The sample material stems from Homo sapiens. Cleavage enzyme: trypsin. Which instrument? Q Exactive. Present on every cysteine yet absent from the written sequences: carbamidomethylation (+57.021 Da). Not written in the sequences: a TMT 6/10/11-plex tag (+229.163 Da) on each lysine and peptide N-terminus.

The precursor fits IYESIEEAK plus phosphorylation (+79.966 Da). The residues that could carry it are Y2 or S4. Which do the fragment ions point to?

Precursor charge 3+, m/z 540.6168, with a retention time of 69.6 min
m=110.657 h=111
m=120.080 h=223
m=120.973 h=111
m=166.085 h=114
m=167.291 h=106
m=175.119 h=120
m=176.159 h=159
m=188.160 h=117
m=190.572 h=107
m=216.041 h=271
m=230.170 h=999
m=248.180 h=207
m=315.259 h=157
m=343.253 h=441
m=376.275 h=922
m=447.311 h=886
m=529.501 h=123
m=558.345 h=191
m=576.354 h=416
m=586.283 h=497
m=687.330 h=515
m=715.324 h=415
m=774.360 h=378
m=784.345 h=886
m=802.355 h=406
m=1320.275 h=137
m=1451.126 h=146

So it is Y2: IY[+79.9663]ESIEEAK. On the basis of b2 at 586.283 and b3 at 715.324, the site that fits is Y2, not S4.

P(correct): 0.99
Peak annotations: 216.041 imm(Y(ph)), 230.170 intact tag, 315.259 a1, 343.253 b1, 376.275 y1, 447.311 y2, 558.345 y3-H2O, 576.354 y3, 586.283 b2, 687.330 a3, 715.324 b3, 774.360 a4, 784.345 b4-H2O, 802.355 b4